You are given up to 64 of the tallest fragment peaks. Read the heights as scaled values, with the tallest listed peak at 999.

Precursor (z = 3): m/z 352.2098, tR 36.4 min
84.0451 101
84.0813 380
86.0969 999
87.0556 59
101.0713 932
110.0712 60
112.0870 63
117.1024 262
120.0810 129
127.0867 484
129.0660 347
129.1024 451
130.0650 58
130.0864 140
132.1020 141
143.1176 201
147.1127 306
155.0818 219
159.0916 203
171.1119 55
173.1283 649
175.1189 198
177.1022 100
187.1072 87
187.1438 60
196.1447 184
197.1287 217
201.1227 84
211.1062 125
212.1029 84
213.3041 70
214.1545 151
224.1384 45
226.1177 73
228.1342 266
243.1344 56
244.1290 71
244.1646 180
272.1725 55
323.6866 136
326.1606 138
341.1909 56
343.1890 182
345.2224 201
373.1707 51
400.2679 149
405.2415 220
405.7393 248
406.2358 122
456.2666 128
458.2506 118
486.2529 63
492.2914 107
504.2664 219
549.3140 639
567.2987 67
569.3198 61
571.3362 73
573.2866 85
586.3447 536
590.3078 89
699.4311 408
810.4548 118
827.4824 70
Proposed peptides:
1) GAVQIWRPK: 99%
Modifications: none
Calculated mass: 1053.6083 Da
Mass error: -0.7 ppm
Intensity explained: 52%
Bond coverage: 7 of 8
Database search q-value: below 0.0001
From protein: PDZ and LIM domain protein Zasp (DPMN_030917, A0A9D4RIS3)
Position in protein: 92-100
Taxon: Dreissena polymorpha
Neutral mass: 1053.608 Da
Order not shown by the fragments: G1-A2
Annotation:
86.0969 → imm. L/I
101.0713 → a2
586.3447 → y4
129.1024 → y1-H2O
699.4311 → y5
84.0813 → imm. K-NH3
129.0660 → b2
147.1127 → y1
228.1342 → b3
405.7393 → y6-NH3++
159.0916 → imm. W
143.1176 → int(AV-CO)
343.1890 → int(WR)
244.1646 → y2
400.2679 → y3
130.0864 → y1-NH3
406.2358 → b7++
810.4548 → y6-NH3
84.0451 → imm. Q-NH3
827.4824 → y6
112.0870 → imm. R-NH3
569.3198 → y4-NH3
171.1119 → int(AV)
Probable second peptide in the scan: GPGFGIR (2+, m/z 352.20): b2 155.0818, y1 175.1189, b3 212.1029, y3 345.2224, y4 492.2914, y5 549.3140

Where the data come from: The material is from Dreissena polymorpha. The protease here was trypsin. Tandem mass spectra were obtained on Q Exactive HF.